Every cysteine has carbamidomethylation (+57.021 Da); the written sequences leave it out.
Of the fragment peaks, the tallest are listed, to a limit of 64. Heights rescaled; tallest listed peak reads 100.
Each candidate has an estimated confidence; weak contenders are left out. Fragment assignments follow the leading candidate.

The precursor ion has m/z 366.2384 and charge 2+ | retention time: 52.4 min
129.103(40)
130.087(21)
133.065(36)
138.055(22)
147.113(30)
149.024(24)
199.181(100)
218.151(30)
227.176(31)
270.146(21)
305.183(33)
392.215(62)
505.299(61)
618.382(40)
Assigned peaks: 199.181 = a2, 392.215 = y4, 505.299 = y5, 129.103 = y1-18, 618.382 = y6, 305.183 = y3, 227.176 = b2, 147.113 = y1, 218.151 = y2, 130.087 = y1-17
Peptide matches:
1) ILLSSAK [99%]
Bonds covered: 6 of 6; Order not fixed by the main ion series: none

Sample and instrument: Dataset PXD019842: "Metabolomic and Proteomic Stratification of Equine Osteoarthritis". This one is from Equus caballus. Sample conditions: material: synovial fluid; extract: native (no depletion). Enzymatic digestion was performed using trypsin. Spectra were acquired on Q Exactive.